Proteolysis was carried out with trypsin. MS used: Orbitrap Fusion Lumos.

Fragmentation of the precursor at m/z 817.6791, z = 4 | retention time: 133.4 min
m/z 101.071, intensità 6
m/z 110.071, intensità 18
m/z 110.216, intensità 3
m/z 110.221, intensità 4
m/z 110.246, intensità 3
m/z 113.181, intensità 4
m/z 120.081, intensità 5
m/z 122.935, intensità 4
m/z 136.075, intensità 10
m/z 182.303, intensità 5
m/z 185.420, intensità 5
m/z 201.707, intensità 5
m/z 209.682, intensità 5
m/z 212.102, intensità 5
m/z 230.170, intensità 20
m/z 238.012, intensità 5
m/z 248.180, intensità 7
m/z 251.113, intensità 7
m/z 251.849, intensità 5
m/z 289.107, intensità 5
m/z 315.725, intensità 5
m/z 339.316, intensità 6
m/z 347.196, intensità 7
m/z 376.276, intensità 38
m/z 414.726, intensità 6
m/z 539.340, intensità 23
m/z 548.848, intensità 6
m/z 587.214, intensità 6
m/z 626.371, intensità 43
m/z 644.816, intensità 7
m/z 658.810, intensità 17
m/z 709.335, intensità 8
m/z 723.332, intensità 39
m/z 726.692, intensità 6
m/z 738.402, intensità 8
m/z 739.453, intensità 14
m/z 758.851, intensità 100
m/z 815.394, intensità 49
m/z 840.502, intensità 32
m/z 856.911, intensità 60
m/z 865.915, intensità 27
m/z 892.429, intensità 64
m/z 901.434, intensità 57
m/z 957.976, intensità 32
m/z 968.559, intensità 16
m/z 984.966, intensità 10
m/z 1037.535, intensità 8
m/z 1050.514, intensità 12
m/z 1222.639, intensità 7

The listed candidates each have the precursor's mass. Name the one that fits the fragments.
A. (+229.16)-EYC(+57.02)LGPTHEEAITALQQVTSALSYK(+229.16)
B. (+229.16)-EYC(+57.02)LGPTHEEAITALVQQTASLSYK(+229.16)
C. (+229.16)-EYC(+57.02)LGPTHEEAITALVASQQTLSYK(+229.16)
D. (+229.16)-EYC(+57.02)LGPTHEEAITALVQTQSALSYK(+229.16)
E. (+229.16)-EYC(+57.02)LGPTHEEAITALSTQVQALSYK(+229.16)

(+229.16)-EYC(+57.02)LGPTHEEAITALVASQQTLSYK(+229.16), labeled C. b and y ions that find a matching peak: 12 for A, 12 for B, 14 for C, 12 for D and 12 for E.

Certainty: secure, 99%
Labelled peaks: Q immonium = 101.071, H immonium = 110.071, Y immonium = 136.075, whole tag = 230.170, y1+ = 376.276, y2+ = 539.340, y3+ = 626.371, b9++ = 658.810, b10++ = 723.332, y4+ = 739.453, b11++ = 758.851, b12++ = 815.394, y5+ = 840.502, b13-H2O++ = 856.911, b13++ = 865.915, b14-H2O++ = 892.429, b14++ = 901.434, b15++ = 957.976, y6+ = 968.559, b7+ = 1050.514